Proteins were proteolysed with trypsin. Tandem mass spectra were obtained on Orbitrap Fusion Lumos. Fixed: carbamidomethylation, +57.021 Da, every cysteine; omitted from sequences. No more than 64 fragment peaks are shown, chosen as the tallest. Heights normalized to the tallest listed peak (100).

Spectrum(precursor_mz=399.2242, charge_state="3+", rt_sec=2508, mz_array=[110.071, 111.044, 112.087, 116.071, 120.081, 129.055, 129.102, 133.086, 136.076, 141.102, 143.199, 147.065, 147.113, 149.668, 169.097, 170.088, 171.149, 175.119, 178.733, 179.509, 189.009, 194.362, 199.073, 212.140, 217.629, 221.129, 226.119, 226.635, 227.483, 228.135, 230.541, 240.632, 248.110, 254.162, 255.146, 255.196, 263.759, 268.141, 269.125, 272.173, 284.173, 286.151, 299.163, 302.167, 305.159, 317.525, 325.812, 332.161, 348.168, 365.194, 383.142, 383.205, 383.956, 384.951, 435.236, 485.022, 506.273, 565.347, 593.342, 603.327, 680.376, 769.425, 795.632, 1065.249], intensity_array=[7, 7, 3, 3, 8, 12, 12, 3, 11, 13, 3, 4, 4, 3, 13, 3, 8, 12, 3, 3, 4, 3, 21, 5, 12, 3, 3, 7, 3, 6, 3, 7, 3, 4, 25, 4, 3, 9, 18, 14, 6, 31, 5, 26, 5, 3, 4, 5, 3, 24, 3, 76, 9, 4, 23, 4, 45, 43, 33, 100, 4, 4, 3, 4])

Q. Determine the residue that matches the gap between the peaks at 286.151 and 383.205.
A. With a residue mass of 97.053, proline (P) matches the gap of 97.054.

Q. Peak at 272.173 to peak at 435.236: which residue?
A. It works out to 163.063, which fits tyrosine (Y) (residue mass 163.063).

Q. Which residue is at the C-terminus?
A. Arginine, i.e. R.

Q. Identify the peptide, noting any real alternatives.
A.
  ERPPLPAYPR, confident, 99%

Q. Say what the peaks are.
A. 112.087 is imm. R-NH3, 136.076 is imm. Y, 141.102 is int PA-CO, 169.097 is int PA, 175.119 is y1, 240.632 is b4^2+, 254.162 is y2-H2O, 255.146 is y2-NH3, 268.141 is b2-H2O, 269.125 is b2-NH3, 272.173 is y2, 286.151 is b2, 302.167 is y5^2+, 332.161 is int PAY, 365.194 is b3-H2O, 383.205 is b3, 435.236 is y3, 506.273 is y4, 565.347 is a5, 593.342 is b5, 603.327 is y5